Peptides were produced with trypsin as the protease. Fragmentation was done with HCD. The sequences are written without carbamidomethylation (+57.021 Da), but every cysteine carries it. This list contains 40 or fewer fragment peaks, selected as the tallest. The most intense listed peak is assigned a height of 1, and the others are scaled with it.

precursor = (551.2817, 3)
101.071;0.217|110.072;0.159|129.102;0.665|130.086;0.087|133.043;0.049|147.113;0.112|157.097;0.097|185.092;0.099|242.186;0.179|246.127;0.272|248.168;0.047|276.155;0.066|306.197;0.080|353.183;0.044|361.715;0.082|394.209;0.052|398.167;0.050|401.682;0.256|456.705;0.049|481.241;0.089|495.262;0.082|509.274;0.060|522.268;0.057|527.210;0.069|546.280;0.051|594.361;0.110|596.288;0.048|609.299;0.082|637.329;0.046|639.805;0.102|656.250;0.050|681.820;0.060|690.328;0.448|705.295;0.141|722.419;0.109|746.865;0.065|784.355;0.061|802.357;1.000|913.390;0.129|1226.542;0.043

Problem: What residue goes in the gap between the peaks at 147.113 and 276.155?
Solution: For a gap of 129.042, the match is glutamate (E), with residue mass 129.043.

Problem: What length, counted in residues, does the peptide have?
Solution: 15 residues long.

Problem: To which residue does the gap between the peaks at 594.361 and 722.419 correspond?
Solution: Here the gap is 128.058, a match for glutamine (Q) with its residue mass of 128.059.

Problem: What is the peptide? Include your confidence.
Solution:
* LKSPPAQQPGNEEEK | near certain

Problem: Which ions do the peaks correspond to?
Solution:
ion	m/z
y7	802.357
y1-H2O	129.102
y7++	401.682
Imm-Q	101.071
b2	242.186
y8-NH3	913.390
y1	147.113
b6	594.361
b7	722.419
SP internal	185.092
SP-CO internal	157.097
y1-NH3	130.086
b7++	361.715
PGNEE internal	527.210
y2	276.155
PPAQQ internal	522.268
PPAQ internal	394.209
PGNEEE internal	656.250
PGNE internal	398.167
y8-H2O++	456.705
SPPA internal	353.183